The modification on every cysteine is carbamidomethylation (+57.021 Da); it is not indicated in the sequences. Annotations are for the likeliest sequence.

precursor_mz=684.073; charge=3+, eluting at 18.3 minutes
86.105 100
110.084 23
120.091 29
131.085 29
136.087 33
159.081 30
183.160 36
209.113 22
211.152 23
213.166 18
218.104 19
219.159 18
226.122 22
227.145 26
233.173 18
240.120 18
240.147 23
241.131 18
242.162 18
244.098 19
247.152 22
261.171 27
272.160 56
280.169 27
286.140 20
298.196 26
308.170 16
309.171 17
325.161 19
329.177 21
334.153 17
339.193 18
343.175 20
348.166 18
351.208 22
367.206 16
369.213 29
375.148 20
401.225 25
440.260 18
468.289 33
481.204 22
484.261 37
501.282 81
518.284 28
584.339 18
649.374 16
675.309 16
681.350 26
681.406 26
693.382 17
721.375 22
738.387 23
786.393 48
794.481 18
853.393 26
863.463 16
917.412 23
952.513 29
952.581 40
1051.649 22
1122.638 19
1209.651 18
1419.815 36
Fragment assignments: 272.160 [b3], 401.225 [b4-H2O], 468.289 [y4], 518.284 [b5], 681.406 [y6], 794.481 [y7], 1122.638 [y11], 1419.815 [y14]
Possible identities:
1. SALFVLPLSAVSALNVHALK, high
Mods: none | Chemical formula: C96H160N24O25 | Explained intensity: 15% | Backbone bonds with an ion: 7 of 19 | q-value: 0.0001 | Protein: GTPase Obg (obg, O25074) | Stretches of unproven order: S1-L3, F4-V5, P7-S9, A10-A13, N15-V16, H17-K20

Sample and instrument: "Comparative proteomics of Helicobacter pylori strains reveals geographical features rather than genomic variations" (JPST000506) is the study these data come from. Digestion of the proteins employed trypsin.